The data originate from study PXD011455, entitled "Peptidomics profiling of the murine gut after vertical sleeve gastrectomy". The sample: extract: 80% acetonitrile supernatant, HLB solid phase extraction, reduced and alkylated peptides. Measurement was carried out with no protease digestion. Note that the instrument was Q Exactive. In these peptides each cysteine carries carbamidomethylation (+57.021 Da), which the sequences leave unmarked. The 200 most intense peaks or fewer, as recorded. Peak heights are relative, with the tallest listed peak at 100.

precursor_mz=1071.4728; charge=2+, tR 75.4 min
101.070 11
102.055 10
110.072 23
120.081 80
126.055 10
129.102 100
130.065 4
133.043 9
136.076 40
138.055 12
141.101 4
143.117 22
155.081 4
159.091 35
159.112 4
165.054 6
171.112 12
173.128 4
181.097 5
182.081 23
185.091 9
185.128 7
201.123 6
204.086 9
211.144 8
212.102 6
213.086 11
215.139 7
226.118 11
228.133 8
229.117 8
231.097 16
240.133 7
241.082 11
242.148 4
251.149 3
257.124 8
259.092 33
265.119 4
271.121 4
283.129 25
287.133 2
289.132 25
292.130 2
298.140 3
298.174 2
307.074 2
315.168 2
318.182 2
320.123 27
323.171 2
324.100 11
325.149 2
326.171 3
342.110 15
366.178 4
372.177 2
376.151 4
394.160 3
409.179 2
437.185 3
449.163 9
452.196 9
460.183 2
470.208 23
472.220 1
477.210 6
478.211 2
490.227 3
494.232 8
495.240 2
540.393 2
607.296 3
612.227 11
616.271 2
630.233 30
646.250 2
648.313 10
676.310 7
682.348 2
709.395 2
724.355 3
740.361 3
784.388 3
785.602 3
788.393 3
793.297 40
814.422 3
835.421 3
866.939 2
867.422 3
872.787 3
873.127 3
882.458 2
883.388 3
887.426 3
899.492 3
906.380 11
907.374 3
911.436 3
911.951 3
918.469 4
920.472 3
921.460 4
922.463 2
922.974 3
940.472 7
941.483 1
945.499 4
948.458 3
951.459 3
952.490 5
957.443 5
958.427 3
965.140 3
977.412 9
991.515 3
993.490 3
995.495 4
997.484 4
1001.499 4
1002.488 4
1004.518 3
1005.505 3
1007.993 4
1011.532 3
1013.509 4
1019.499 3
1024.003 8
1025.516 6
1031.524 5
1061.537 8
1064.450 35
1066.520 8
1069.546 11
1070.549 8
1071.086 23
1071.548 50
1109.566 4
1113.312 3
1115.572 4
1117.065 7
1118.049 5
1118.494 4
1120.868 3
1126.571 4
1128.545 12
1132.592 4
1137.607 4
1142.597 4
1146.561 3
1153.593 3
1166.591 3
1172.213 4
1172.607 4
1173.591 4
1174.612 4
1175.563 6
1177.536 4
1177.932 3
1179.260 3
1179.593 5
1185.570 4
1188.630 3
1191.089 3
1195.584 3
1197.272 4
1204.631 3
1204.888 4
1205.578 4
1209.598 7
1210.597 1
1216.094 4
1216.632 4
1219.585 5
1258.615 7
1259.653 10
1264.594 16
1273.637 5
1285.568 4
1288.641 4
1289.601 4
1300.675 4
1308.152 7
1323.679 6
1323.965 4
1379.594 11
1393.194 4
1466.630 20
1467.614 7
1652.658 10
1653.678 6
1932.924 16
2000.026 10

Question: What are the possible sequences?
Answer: GIFGDWSDSISALYCKCY (99%)

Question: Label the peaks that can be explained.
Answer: 182.081 is y1; 342.110 is y2; 470.208 is y3; 630.233 is y4; 793.297 is y5; 906.380 is y6; 977.412 is y7; 1064.450 is y8; 1177.536 is y9; 1379.594 is y11; 1466.630 is y12; 171.112 is b2; 318.182 is b3; 490.227 is b5; 676.310 is b6; 324.100 is y2-H2O; 452.196 is y3-H2O; 612.227 is y4-H2O; 472.220 is b5-H2O; 143.117 is a2; 648.313 is a6; 320.123 is internal FGD; 437.185 is internal LYC; 449.163 is internal CKC; 120.081 is immonium F; 133.043 is immonium C(cam); 136.076 is immonium Y; 159.091 is immonium W

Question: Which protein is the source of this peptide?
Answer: Syncollin (Sycn, Q8VCK7), residues 117 to 134.

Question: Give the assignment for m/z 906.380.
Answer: That's y6 at m/z 906.380, in other words the last 6 residues (LYCKCY), charge 1+.